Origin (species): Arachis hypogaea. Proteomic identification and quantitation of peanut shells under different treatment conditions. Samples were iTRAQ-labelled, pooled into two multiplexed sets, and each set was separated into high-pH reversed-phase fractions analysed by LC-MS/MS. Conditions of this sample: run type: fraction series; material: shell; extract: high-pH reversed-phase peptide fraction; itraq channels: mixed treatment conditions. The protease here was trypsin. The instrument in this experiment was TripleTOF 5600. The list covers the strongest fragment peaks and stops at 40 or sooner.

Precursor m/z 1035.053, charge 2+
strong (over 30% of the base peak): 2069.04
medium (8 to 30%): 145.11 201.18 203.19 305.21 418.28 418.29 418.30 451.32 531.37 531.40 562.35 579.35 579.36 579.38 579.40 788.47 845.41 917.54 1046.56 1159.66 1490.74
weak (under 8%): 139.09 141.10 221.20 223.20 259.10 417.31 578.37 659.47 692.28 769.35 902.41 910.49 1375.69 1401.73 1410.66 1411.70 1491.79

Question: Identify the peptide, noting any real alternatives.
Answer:
1. [iTRAQ8plex]-LIQEEELSEDQK[iTRAQ8plex], 99%

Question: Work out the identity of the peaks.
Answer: whole tag = 305.21, b1 = 418.30, y1 = 451.32, b2 = 531.37, y2-17 = 562.35, y2 = 579.38, b3 = 659.47, b4 = 788.47, y5 = 910.49, b5 = 917.54, b6 = 1046.56, b7 = 1159.66, b9 = 1375.69, y9 = 1410.66, b10 = 1490.74

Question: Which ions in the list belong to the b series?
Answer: b1, b2, b3, b4, b5, b6, b7, b9 and b10.

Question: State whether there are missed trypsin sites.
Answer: The peptide contains none.

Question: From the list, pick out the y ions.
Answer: y1, y2, y5 and y9.